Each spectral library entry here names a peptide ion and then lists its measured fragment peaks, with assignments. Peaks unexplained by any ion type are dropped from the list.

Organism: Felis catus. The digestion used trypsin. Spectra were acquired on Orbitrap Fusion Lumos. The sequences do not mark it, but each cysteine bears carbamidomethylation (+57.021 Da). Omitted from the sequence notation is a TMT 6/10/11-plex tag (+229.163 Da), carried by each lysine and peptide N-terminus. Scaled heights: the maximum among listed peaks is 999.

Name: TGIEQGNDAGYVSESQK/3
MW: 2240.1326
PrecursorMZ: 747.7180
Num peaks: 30
102.055 62 imm E
136.075 544 imm Y
217.081 90 SE internal
230.169 308 cleaved tag
287.097 110 GND internal
376.275 519 y1
388.238 76 b2
415.153 58 QGND internal
473.327 130 a3
501.323 401 b3
504.333 210 y2
574.337 57 y3-NH3
591.365 449 y3
602.372 67 a4
630.365 543 b4
720.406 158 y4
758.423 227 b5
789.426 87 y5-H2O
807.439 999 y5
815.446 84 b6
906.506 350 y6
929.484 85 b7
1044.512 340 b8
1069.567 111 y7
1115.546 179 b9
1126.588 132 y8
1155.540 76 b10-NH3
1172.570 793 b10
1307.642 95 a11
1335.626 111 b11
P(correct): 0.99

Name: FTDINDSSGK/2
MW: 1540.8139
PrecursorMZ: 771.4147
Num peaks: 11
120.080 123 imm F
230.169 999 cleaved tag
376.275 334 y1
377.238 177 b1
593.312 543 b3
607.359 246 y4
762.903 233 prec-NH3^2+
935.465 258 b6
949.513 285 y7
1064.546 131 y8
1165.590 163 y9
P(correct): 0.99

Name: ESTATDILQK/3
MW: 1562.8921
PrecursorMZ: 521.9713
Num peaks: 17
101.070 33 imm Q
230.169 184 cleaved tag
244.156 41 y2-NH3^2+
359.212 35 b1
376.274 520 y1
486.322 44 y2-H2O
487.306 139 y2-NH3
504.332 518 y2
547.290 66 b3
617.416 224 y3
618.327 126 b4
701.365 35 b5-H2O
719.373 68 b5
834.400 999 b6
929.467 55 b7-H2O
947.484 204 b7
1060.564 30 b8
P(correct): 0.99